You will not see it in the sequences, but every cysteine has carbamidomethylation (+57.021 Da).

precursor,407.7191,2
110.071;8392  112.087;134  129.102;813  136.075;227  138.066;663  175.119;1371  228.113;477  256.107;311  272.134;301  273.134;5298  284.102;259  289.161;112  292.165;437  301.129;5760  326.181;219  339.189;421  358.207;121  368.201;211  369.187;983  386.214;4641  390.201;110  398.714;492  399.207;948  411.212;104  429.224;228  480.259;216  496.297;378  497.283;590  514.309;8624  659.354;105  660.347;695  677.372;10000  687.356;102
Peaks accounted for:
m/z 110.071: imm H
m/z 112.087: imm R-17
m/z 136.075: imm Y
m/z 175.119: y1
m/z 272.134: y2-17
m/z 273.134: a2
m/z 289.161: y2
m/z 292.165: internal-YK
m/z 301.129: b2
m/z 339.189: y5(2+)
m/z 368.201: y3-18
m/z 369.187: y3-17
m/z 386.214: y3
m/z 398.714: p-18(2+)
m/z 399.207: p-17(2+)
m/z 411.212: b3-18
m/z 429.224: b3
m/z 496.297: y4-18
m/z 497.283: y4-17
m/z 514.309: y4
m/z 660.347: y5-17
m/z 677.372: y5
Matches: {"HYKPNR": "confident"}
Modified residues: none; Calculated mass: 813.4246 Da; Error: -1.1 ppm; Bonds covered: 5 of 5; Source protein: Zinc finger protein 414 (ZNF414, Q96IQ9); Protein positions: 169-174; Stretches of unproven order: none

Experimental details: Taxonomy: Homo sapiens. Which fragmentation method? HCD.